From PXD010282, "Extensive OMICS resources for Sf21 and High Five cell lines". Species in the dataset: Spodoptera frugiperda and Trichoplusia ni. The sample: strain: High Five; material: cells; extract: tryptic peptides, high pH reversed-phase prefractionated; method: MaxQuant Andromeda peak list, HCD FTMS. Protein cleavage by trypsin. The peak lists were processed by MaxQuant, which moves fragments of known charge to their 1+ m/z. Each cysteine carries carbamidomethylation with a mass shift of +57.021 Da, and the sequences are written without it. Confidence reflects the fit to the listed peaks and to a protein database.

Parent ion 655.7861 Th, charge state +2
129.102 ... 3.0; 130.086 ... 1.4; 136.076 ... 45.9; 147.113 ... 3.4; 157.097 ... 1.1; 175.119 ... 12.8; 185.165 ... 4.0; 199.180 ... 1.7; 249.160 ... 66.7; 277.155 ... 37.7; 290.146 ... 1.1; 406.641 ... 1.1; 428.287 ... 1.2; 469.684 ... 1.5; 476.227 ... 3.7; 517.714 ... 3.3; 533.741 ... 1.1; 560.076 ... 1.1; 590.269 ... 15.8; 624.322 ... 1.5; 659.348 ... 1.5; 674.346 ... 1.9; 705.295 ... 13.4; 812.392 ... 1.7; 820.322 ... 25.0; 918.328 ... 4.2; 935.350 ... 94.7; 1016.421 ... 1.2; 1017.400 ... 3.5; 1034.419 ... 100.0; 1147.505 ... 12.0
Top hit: YLVN[+0.9840]DDNWDR
Reliability: 99%
PTMs: deamidation on N4
Monoisotopic mass: 1309.5575 Da
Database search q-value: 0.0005
From protein: Lysosomal Pro-X carboxypeptidase (LOC113501510, A0A7E5WDH8)
Measured neutral mass: 1309.558 Da
Identified fragments:
175.119	y1
290.146	y2
476.227	y3
590.269	y4
705.295	y5
820.322	y6
935.350	y7
1034.419	y8
517.714	y8++
1147.505	y9
277.155	b2
918.328	y7-NH3
1017.400	y8-NH3
249.160	a2
136.076	immonium Y